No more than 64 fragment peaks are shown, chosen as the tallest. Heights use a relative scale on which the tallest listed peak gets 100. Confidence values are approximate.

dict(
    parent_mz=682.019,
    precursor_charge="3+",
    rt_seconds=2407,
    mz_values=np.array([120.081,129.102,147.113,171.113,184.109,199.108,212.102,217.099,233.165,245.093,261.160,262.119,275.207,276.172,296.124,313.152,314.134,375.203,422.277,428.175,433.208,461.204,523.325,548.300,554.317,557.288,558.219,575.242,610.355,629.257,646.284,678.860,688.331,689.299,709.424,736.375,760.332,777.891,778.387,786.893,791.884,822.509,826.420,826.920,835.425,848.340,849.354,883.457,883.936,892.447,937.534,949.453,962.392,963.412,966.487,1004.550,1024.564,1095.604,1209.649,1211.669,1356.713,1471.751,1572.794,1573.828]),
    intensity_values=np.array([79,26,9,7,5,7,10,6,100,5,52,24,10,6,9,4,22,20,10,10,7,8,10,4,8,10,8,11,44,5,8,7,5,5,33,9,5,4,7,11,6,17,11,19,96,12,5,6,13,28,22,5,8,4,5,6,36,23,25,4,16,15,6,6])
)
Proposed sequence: IFNPTDFNASDIVSTFKK, firm, 99%
Modifications: none
Chemical formula: C94H142N22O29
Calculated monoisotopic mass: 2043.0313 Da
Share of listed intensity explained: 89%
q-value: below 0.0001
Protein match: alpha-L-fucosidase (Amuc_0392, B2UNB9)
Residues: 87-104
Neutral mass: 2043.035 Da
Order taken from the database: I1-F2
Peak labels:
120.08: Imm-F
129.10: y1-H2O
147.11: y1
171.11: PT-CO internal
184.11: NP-CO internal
199.11: PT internal
212.10: NP internal
233.17: a2
261.16: b2
262.12: FN internal
275.21: y2
276.17: FK internal
296.12: PTD-H2O internal
313.15: NPT internal
314.13: PTD internal
375.20: b3
422.28: y3
428.18: NPTD internal
461.20: PTDF internal
523.33: y4
548.30: y10++
557.29: y15+++
575.24: PTDFN internal
610.36: y5
646.28: PTDFNA internal
678.86: y12++
688.33: b6
709.42: y6
736.38: y13++
777.89: y14-H2O++
778.39: y14-NH3++
786.89: y14++
822.51: y7
826.42: y15-H2O++
826.92: y15-NH3++
835.43: y15++
883.94: y16-NH3++
892.45: y16++
937.53: y8
1024.56: y9
1095.60: y10
1209.65: y11
1356.71: y12
1471.75: y13
1572.79: y14

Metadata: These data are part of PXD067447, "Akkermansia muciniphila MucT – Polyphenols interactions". Biological source: Akkermansia muciniphila ATCC BAA-835. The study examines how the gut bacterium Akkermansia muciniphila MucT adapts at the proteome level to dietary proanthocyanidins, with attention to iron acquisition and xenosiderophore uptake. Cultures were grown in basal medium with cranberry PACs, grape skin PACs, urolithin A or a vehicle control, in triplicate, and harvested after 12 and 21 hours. Sample details: strain: MucT (ATCC BAA-835); material: cells; medium: basal medium; treatment: vehicle control; time: 12 h. Digested with trypsin. MS2 spectra: HCD, acquired on Orbitrap Exploris 480.